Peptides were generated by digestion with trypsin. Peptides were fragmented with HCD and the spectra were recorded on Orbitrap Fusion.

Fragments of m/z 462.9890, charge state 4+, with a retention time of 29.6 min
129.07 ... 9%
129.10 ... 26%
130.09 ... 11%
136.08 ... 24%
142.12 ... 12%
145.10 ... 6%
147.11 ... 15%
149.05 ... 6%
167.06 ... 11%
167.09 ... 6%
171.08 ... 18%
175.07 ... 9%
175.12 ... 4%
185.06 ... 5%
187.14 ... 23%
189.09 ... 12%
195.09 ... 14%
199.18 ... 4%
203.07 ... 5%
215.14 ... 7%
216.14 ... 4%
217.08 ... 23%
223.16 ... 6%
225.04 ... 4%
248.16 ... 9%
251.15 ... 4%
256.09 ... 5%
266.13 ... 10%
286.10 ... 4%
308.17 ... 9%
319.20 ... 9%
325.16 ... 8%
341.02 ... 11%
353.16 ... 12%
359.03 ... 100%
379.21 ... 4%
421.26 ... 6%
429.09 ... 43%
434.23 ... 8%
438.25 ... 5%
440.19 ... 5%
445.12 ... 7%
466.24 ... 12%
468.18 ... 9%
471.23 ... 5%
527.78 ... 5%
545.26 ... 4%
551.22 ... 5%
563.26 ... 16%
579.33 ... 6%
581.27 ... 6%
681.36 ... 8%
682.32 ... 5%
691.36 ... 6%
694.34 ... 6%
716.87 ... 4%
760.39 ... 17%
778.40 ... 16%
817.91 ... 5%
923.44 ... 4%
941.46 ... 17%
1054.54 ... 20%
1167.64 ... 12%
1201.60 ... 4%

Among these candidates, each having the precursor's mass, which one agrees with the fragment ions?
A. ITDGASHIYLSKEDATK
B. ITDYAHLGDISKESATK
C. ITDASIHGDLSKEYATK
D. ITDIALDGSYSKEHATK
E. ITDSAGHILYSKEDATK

The answer is E, ITDSAGHILYSKEDATK. Matched b and y ion counts: 15 for A, 6 for B, 9 for C, 6 for D and 19 for E.

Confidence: almost certain, 99%
Peak identities:
m/z 129.10: y1-H2O
m/z 130.09: y1-NH3
m/z 136.08: imm. Y
m/z 147.11: y1
m/z 187.14: a2
m/z 215.14: b2
m/z 248.16: y2
m/z 266.13: internal-AGH
m/z 308.17: internal-GHI
m/z 319.20: y3
m/z 353.16: internal-SAGH
m/z 379.21: internal-AGHI
m/z 421.26: internal-GHIL
m/z 434.23: y4
m/z 471.23: y8^2
m/z 527.78: y9^2
m/z 545.26: b6
m/z 563.26: y5
m/z 681.36: y12^2
m/z 682.32: b7
m/z 691.36: y6
m/z 716.87: y13^2
m/z 760.39: y14^2
m/z 778.40: y7
m/z 817.91: y15^2
m/z 941.46: y8
m/z 1054.54: y9
m/z 1167.64: y10